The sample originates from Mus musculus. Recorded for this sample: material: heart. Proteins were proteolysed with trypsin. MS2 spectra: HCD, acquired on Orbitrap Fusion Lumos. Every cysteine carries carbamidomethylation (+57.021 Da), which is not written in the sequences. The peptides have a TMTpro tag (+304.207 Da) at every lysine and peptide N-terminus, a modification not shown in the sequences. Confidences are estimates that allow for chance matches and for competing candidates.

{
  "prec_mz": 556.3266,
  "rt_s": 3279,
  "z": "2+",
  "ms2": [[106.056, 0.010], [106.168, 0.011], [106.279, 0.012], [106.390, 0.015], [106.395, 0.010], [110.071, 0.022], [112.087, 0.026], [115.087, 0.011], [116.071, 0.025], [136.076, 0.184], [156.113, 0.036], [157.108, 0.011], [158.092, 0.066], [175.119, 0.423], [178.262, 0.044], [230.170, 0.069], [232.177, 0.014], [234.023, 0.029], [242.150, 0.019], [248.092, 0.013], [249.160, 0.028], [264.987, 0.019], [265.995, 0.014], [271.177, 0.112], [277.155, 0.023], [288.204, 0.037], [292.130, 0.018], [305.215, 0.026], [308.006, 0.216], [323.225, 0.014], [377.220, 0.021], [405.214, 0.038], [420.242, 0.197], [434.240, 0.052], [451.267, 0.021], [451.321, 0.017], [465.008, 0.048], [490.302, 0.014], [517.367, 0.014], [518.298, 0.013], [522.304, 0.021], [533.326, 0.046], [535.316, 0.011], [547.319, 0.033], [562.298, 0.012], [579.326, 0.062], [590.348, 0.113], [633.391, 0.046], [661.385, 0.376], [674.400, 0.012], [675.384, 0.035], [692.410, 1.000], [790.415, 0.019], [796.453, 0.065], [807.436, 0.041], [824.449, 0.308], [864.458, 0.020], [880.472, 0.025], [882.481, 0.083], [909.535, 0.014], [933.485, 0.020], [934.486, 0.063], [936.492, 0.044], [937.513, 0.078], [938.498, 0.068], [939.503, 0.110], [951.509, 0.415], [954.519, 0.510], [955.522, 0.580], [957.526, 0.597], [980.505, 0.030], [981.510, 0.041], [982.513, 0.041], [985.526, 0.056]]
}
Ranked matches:
* DLGAYLR	99%
Elemental formula: C44[13C]7H83N11[15N]2O14
Monoisotopic mass: 1110.6358 Da
Precursor mass error: +2.6 ppm
Matched intensity: 49%
Bond coverage: 6 of 6
Precursor neutral mass: 1110.639 Da
Annotation:
| m/z | ion |
|---|---|
| 175.12 | y1 |
| 288.20 | y2 |
| 451.27 | y3 |
| 522.30 | y4 |
| 579.33 | y5 |
| 692.41 | y6 |
| 420.24 | b1 |
| 533.33 | b2 |
| 590.35 | b3 |
| 661.39 | b4 |
| 824.45 | b5 |
| 157.11 | y1-H2O |
| 158.09 | y1-NH3 |
| 271.18 | y2-NH3 |
| 434.24 | y3-NH3 |
| 562.30 | y5-NH3 |
| 675.38 | y6-NH3 |
| 633.39 | a4 |
| 796.45 | a5 |
| 547.32 | precursor-H2O++ |
| 242.15 | int(LGA) |
| 249.16 | int(YL-CO) |
| 277.16 | int(YL) |
| 292.13 | int(GAY) |
| 405.21 | int(LGAY) |
| 112.09 | immonium R-NH3 |
| 136.08 | immonium Y |
| 305.22 | whole tag |